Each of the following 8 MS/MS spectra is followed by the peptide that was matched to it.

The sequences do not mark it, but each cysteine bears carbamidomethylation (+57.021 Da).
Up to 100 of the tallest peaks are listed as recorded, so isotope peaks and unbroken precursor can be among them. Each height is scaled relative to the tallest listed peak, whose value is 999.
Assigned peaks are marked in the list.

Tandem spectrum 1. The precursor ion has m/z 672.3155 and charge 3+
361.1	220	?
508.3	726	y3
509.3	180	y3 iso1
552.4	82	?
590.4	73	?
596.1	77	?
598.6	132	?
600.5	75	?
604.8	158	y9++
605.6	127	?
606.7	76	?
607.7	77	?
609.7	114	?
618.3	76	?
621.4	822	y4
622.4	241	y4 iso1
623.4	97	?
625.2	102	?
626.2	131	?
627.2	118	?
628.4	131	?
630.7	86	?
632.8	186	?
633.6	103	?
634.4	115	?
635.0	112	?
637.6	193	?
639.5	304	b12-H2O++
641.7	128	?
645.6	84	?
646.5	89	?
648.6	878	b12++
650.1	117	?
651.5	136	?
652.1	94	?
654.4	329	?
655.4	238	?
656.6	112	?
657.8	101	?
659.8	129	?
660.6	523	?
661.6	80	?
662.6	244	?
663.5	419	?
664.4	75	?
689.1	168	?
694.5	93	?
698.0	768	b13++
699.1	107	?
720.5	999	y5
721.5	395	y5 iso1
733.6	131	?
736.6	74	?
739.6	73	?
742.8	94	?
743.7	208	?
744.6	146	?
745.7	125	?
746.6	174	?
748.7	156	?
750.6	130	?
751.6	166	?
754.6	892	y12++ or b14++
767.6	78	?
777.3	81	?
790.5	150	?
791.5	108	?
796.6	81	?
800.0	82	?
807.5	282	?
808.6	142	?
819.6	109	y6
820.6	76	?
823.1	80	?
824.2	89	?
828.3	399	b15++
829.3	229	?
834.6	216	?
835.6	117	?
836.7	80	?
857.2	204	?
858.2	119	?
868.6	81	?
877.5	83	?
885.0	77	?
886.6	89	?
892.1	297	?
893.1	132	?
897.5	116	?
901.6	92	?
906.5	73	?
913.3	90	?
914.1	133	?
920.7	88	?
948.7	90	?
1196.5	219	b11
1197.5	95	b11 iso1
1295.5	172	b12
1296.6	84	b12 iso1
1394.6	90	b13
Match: GFTDSGLECNDVVLFWR (90%)
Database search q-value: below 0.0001

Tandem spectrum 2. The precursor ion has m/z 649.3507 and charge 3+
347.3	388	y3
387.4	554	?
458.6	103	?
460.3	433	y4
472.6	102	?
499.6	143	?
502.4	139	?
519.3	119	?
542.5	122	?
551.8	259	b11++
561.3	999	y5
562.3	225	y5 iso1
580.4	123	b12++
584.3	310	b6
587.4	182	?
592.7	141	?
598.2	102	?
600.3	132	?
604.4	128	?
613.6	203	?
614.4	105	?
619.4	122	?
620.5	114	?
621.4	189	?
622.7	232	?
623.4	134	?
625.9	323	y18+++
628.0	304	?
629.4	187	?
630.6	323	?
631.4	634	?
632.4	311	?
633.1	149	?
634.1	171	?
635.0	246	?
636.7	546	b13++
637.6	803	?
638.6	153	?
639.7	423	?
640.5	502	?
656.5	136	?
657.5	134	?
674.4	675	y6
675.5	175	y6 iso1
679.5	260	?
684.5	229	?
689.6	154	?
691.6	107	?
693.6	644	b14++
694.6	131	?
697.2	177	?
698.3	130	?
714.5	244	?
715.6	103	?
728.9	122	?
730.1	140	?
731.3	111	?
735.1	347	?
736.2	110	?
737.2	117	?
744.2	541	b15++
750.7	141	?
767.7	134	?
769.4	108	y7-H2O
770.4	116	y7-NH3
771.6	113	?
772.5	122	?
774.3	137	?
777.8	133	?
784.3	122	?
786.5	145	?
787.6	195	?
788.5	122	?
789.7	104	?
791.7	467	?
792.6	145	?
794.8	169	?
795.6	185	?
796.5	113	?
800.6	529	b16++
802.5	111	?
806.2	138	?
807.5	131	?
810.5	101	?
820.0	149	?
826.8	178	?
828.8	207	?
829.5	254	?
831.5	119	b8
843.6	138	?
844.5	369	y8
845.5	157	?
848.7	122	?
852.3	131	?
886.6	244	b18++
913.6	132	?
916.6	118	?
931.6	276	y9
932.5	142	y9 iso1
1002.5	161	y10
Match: AGKDLVSCLASGLLTIGDR (99%)
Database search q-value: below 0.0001

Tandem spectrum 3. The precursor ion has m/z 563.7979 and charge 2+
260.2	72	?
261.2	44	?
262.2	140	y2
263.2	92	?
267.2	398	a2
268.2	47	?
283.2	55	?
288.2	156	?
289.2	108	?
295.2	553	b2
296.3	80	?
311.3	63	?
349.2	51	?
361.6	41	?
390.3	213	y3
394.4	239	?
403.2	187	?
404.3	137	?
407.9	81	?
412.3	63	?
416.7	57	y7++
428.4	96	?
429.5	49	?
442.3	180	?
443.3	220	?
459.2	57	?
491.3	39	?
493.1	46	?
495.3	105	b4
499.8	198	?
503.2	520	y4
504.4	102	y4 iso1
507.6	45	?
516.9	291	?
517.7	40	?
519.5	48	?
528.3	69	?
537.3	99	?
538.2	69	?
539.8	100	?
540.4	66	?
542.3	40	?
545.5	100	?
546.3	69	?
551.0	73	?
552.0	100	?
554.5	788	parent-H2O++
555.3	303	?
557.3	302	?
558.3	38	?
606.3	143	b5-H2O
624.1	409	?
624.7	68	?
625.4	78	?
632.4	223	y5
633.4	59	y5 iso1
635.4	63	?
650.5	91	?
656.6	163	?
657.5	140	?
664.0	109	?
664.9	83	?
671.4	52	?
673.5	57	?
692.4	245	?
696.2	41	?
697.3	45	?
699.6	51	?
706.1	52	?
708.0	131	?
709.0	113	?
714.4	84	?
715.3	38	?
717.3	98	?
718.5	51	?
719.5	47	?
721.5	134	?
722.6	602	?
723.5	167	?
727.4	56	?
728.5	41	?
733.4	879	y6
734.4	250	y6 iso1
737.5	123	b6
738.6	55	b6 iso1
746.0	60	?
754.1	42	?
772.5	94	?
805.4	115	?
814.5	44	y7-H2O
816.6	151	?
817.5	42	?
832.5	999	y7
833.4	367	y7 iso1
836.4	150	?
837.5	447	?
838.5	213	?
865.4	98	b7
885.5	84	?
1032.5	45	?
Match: FFVTELQSR (99%)
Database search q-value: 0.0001

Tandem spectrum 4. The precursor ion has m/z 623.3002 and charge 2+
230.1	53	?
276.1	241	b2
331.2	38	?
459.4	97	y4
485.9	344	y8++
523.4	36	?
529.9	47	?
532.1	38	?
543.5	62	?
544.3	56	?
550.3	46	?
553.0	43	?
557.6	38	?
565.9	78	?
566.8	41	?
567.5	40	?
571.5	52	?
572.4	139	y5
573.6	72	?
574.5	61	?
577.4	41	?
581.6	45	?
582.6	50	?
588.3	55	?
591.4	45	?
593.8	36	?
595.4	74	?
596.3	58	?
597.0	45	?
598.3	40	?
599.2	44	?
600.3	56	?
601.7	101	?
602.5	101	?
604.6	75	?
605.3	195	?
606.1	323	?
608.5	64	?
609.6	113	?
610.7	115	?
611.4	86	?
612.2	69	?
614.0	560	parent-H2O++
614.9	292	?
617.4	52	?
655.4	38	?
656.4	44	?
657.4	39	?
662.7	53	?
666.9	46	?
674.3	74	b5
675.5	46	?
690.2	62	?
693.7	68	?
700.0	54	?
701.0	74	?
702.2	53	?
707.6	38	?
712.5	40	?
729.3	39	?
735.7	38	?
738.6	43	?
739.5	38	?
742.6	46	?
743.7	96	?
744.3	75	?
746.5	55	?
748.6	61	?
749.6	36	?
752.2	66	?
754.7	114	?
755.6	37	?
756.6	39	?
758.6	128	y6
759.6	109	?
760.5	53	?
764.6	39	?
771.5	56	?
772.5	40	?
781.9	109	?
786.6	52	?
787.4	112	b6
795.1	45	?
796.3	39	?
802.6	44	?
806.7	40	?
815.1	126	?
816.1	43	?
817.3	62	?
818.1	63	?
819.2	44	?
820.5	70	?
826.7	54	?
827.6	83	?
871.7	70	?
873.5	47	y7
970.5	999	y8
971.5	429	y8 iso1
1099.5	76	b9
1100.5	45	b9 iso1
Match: CDPDWIQALK (99%)
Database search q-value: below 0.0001

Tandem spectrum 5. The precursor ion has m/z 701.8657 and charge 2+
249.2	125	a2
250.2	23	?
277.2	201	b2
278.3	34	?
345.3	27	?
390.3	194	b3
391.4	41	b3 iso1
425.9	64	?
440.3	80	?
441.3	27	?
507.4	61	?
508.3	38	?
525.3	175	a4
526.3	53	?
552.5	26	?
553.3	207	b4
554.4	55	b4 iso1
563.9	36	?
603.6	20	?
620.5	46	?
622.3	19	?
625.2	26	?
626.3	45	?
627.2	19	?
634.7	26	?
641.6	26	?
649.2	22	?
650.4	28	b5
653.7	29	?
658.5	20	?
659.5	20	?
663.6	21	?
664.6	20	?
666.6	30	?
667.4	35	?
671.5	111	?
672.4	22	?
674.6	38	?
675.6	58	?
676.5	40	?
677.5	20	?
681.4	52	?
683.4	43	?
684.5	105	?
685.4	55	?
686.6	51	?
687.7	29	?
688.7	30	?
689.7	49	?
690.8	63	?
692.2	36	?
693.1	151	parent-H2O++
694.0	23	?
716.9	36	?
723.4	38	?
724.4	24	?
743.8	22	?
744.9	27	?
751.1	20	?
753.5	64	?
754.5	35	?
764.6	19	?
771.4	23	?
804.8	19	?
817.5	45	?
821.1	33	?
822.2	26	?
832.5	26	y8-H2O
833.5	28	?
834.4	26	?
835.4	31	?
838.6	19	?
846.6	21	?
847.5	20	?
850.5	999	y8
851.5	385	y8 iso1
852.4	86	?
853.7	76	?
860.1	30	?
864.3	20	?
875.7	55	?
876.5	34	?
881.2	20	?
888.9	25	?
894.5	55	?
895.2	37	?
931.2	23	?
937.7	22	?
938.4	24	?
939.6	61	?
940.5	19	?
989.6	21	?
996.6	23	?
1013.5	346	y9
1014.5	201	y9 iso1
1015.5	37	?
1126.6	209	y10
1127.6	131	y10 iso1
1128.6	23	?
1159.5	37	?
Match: YLIYPGSSDIFK (99%)
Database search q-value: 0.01

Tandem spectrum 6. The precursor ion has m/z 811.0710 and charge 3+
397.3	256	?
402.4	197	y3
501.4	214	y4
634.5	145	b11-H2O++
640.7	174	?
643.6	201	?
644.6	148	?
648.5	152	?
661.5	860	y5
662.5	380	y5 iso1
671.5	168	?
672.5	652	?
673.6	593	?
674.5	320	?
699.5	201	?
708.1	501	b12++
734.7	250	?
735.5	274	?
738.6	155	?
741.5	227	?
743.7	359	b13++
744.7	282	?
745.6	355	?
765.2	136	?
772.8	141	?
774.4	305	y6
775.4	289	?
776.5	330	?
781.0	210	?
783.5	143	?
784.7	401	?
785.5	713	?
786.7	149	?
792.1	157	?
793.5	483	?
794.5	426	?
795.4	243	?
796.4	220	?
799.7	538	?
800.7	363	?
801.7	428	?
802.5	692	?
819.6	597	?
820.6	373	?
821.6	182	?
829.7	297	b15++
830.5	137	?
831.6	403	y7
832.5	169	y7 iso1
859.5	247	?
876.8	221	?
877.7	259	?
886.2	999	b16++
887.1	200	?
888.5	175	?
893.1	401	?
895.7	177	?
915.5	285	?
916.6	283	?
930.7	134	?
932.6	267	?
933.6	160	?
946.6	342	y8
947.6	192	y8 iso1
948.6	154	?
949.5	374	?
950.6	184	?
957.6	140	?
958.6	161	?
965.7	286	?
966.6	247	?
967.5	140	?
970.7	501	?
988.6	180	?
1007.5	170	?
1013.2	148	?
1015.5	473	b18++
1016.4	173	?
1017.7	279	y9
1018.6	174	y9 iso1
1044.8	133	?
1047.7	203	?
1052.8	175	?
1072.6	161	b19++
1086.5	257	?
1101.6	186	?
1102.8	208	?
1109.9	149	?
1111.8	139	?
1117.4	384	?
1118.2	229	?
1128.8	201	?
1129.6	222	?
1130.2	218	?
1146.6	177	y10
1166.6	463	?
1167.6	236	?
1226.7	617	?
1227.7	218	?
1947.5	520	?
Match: TLSELVDHYNLEADGLCVNLR (99%)
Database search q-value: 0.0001

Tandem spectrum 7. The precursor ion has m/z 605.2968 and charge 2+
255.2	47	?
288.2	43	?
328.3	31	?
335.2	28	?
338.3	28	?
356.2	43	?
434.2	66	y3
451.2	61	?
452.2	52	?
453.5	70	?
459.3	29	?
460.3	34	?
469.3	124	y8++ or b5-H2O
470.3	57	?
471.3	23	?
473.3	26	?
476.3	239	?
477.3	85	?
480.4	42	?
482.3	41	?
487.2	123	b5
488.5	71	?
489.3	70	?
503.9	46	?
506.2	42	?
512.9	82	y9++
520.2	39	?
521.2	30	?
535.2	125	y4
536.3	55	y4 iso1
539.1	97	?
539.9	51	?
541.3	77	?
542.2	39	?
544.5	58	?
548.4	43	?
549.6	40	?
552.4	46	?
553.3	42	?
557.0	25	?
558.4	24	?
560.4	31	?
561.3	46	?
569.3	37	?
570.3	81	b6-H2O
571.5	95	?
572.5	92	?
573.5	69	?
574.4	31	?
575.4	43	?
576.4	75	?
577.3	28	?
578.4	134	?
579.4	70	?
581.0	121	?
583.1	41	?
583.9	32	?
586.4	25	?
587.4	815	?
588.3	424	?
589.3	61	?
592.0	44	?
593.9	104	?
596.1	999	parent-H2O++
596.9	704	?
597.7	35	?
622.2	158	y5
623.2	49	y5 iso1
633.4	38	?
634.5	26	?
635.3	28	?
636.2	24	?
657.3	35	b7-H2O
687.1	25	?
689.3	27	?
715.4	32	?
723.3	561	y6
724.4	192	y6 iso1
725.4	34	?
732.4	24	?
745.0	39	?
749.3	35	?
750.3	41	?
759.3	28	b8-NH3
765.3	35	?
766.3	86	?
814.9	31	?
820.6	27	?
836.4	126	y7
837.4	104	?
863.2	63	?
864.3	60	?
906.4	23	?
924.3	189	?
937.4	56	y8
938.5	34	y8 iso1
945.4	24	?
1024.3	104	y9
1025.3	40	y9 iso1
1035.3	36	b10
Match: ANSTITSTCVR (99%)
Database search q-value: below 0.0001

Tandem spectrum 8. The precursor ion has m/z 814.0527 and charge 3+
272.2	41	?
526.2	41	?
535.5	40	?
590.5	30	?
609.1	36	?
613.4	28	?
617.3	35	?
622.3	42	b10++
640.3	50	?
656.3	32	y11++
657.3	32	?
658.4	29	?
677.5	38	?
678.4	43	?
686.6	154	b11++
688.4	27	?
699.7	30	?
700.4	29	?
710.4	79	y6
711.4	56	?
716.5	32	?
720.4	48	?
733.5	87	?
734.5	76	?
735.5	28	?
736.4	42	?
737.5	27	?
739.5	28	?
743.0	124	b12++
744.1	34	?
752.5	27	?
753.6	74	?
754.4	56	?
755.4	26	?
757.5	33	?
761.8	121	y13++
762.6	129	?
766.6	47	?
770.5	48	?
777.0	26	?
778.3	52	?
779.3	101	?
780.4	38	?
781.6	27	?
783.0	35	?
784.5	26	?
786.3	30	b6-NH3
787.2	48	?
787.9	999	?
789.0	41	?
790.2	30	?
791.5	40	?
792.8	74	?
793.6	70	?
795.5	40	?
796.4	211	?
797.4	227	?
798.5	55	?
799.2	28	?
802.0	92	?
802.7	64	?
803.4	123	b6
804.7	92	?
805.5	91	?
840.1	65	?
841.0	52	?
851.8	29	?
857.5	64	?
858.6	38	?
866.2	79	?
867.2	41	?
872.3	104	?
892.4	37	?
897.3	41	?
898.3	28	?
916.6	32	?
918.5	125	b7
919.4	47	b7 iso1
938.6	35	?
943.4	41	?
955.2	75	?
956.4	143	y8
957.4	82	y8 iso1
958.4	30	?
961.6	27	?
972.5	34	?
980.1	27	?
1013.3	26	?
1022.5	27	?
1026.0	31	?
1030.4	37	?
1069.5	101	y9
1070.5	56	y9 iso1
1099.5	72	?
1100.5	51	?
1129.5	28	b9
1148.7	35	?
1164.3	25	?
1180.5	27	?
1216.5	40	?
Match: RIEFEQDPNNQIM[+15.9949]VTEDFAK (90%)
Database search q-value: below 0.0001
Protein: Coiled-coil-helix-coiled-coil-helix domain-containing protein 3, mitochondrial (A0A8W8MPJ6)
Protein's organism: Magallana gigas

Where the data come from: The sample under study is from Magallana gigas. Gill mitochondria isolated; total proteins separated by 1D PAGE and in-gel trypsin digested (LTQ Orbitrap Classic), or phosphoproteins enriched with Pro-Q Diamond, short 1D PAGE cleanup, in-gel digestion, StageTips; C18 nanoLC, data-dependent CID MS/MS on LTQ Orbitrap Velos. Proteolysis: trypsin. Fragments were measured at unit resolution, so match them within 0.5 m/z.